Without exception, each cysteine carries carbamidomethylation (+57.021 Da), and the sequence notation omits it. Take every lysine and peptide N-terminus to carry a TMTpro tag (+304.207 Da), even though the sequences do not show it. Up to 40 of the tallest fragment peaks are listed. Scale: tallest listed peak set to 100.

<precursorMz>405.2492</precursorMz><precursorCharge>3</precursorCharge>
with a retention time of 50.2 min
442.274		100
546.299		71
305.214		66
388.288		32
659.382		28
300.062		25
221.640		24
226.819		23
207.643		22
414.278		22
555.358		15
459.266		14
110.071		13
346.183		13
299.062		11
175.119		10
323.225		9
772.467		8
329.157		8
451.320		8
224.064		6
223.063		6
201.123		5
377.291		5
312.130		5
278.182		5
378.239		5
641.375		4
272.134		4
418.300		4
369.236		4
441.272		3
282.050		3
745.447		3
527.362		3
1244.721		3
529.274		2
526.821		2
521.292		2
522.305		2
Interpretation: HLLSIGNR
Confidence in the match: 99%
Modified residues: only the fixed ones
Monoisotopic mass: 1212.7263 Da
Precursor error: -0.5 ppm
Bonds covered: 6 of 7
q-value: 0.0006
Protein match: Predicted hydrolase of the HAD superfamily (Bd3427, Q6MHV7)
Protein positions: 169-176
Measured neutral mass: 1212.726 Da
Order not fixed by the main ion series: G6-N7
Assignments: 110.071 (imm H), 175.119 (y1), 201.123 (internal-LS), 221.640 (b1²⁺), 272.134 (y2-NH3), 278.182 (b2²⁺), 305.214 (tag ion), 329.157 (y3-NH3), 346.183 (y3), 369.236 (b4-H2O²⁺), 378.239 (b4²⁺), 414.278 (a1), 442.274 (b1), 459.266 (y4), 527.362 (a2), 529.274 (y5-NH3), 546.299 (y5), 555.358 (b2), 641.375 (y6-H2O), 659.382 (y6), 772.467 (y7)

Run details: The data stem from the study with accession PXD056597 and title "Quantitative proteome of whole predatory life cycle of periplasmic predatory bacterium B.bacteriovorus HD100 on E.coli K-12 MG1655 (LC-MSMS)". The sample was taken from Bdellovibrio bacteriovorus HD100. Recorded for this sample: strain: HD100 and K-12 MG1655; material: cell pellet; genotype: wild type; medium: Ca/HEPES buffer. The proteins underwent trypsin digestion. Instrument = Orbitrap Fusion Lumos.